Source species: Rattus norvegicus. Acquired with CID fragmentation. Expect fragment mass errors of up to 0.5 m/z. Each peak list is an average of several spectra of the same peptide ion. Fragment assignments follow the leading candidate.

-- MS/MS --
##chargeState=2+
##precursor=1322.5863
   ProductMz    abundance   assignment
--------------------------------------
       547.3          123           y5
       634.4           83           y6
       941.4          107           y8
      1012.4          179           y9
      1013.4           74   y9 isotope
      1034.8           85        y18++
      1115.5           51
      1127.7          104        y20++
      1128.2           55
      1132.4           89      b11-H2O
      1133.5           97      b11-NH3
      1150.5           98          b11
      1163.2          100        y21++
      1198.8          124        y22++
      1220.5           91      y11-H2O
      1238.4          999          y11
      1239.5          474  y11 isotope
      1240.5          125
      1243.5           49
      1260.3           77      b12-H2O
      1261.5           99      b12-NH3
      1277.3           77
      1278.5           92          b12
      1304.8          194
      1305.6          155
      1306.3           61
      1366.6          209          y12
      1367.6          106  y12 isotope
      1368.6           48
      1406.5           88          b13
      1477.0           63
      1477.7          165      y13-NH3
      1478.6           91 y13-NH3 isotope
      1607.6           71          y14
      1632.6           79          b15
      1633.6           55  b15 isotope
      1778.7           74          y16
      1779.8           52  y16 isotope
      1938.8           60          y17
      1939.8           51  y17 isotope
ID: FTAAGEEC[+57.0215]GNIQKPEAC[+57.0215]FSPESSK 0.99
Mods: carbamidomethylation on C8 and carbamidomethylation on C17 | Formula: C111H170N30O41S2 | Calculated mass: 2643.1581 Da | Bond coverage: 14 of 23 | Source protein: Afamin (Afm, P36953) | Protein positions: 573-596 | Taxon: Rattus norvegicus | Stretches of unproven order: F1-T2, G5-E6, G9-N10, P14-E15, C17-F18, P20-K24